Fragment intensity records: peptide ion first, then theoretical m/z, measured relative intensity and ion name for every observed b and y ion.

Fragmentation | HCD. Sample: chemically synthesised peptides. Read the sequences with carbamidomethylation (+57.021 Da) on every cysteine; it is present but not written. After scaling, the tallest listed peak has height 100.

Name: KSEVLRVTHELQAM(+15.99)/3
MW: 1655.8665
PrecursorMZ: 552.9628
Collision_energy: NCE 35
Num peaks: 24
166.053 100 y1
173.092 27 b3++
216.134 3 b2
237.090 46 y2
345.177 1 b3
357.219 1 b6++
365.149 3 y3
444.245 1 b4
457.277 1 b8++
478.233 2 y4
525.806 21 b9++
590.328 54 b10++
646.870 49 b11++
656.856 1 y11++
710.899 23 b12++
713.430 1 b6
721.377 2 y12++
744.334 1 y6
746.418 6 b13++
764.893 3 y13++
913.547 2 b8
1050.605 2 b9
1179.648 1 b10
1292.732 3 b11

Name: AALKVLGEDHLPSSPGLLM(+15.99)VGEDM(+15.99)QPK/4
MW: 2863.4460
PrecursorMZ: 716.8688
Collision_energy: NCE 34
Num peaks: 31
143.081 7 b2
147.113 24 y1
244.166 56 y2
256.166 9 b3
372.224 5 y3
384.261 9 b4
460.213 4 y8++
483.329 22 b5
517.785 30 b10++
519.260 19 y4
533.731 5 y9++
574.327 15 b11++
596.413 17 b6
600.340 5 b18+++
634.286 22 y5
649.352 5 b19+++
666.370 4 b13++
701.382 20 b21+++
709.886 20 b14++
763.329 15 y6
786.923 71 b16++
820.351 100 y7
843.465 60 b17++
897.504 20 b9
900.007 16 b18++
919.419 49 y8
984.482 9 y18++
1034.563 10 b10
1066.454 12 y9
1147.647 35 b11
1418.764 10 b14

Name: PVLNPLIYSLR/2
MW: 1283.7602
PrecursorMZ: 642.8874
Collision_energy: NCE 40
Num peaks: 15
175.119 33 y1
197.128 100 b2
288.203 5 y2
310.213 22 b3
375.235 7 y3
424.255 11 b4
431.263 5 y7++
488.285 1 y8++
538.298 20 y4
651.382 20 y5
764.466 11 y6
861.519 80 y7
975.562 31 y8
1088.646 40 y9
1187.715 8 y10

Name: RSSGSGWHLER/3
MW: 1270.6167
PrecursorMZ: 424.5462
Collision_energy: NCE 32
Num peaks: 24
175.119 37 y1
238.117 1 b5++
277.656 78 y4++
304.162 24 y2
331.172 1 b3
359.667 1 b7++
370.696 4 y5++
388.194 9 b4
399.206 2 y6++
417.246 100 y3
428.196 13 b8++
442.722 2 y7++
471.233 1 y8++
475.226 11 b5
484.738 1 b9++
532.247 72 b6
549.260 10 b10++
554.305 78 y4
558.265 3 y10++
718.327 42 b7
740.384 4 y5
797.405 1 y6
855.386 1 b8
941.459 2 y8

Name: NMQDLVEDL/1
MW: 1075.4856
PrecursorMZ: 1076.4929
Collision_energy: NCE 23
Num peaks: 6
374.149 16 b3
489.176 27 b4
602.260 95 b5
701.329 100 b6
830.371 39 b7
945.398 41 b8

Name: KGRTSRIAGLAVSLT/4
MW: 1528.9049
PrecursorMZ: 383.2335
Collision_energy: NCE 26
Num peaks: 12
120.066 62 y1
186.124 1 b2
233.150 4 y2
347.549 1 b10+++
371.228 11 b11+++
419.250 1 y4
433.261 9 b13+++
464.278 3 b9++
520.820 18 b10++
556.338 100 b11++
605.873 63 b12++
649.389 63 b13++

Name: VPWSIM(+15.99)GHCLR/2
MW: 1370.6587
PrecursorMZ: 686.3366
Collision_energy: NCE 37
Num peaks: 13
175.119 100 y1
197.128 64 b2
288.203 13 y2
383.208 10 b3
448.234 18 y3
470.240 12 b4
585.293 15 y4
636.802 19 y10++
642.314 93 y5
789.349 38 y6
902.434 11 y7
989.466 52 y8
1175.545 35 y9

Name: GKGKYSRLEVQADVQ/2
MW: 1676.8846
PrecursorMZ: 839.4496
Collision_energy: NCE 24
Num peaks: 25
147.076 13 y1
186.124 3 b2
243.145 1 b3
246.145 7 y2
361.172 2 y3
371.240 2 b4
432.209 5 y4
534.303 2 b5
560.267 5 y5
623.849 9 b11++
659.367 14 b12++
716.881 56 b13++
746.891 5 y13++
766.415 100 b14++
777.437 2 b7
890.521 1 b8
1019.563 5 b9
1118.632 11 b10
1144.596 3 y10
1246.690 7 b11
1307.659 5 y11
1317.727 5 b12
1432.754 8 b13
1492.775 3 y13
1531.823 6 b14

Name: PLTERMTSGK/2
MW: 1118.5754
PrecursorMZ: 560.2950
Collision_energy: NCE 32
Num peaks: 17
147.113 71 y1
204.134 20 y2
211.144 26 b2
291.166 14 y3
312.192 6 b3
392.214 6 y4
455.227 14 y8++
511.769 16 y9++
523.254 6 y5
597.336 6 b5
679.356 11 y6
808.398 13 y7
829.424 14 b7
909.446 100 y8
916.456 13 b8
973.477 31 b9
1022.530 42 y9

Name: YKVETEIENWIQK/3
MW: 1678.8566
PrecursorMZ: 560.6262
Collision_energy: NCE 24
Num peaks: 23
147.113 25 y1
275.171 20 y2
292.166 10 b2
344.692 4 y5++
375.687 17 b6++
388.255 21 y3
409.214 16 y6++
432.229 4 b7++
465.756 15 y7++
496.750 4 b8++
520.277 10 b4
574.335 22 y4
621.324 9 b5
646.812 7 b10++
688.378 80 y5
750.367 98 b6
767.383 4 b12++
817.420 100 y6
863.451 27 b7
930.504 24 y7
992.494 10 b8
1106.536 10 b9
1292.616 8 b10

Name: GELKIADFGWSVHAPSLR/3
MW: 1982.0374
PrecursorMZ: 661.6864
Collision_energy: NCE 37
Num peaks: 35
175.119 22 y1
187.071 23 b2
271.171 2 b5++
272.166 2 y5++
288.203 4 y2
300.155 18 b3
340.696 32 y6++
375.235 2 y3
390.230 4 y7++
428.250 7 b4
433.746 8 y8++
472.288 100 y4
526.785 7 y9++
541.334 17 b5
543.325 83 y5
555.296 8 y10++
612.372 4 b6
628.830 14 y11++
680.384 97 y6
686.344 11 y12++
721.862 16 y13++
727.398 7 b7
778.404 10 y14++
779.452 27 y7
842.452 5 y15++
866.484 61 y8
874.467 2 b8
931.488 7 b9
1052.564 14 y9
1109.585 25 y10
1204.600 2 b11
1256.653 10 y11
1303.668 2 b12
1371.680 5 y12
1442.718 6 y13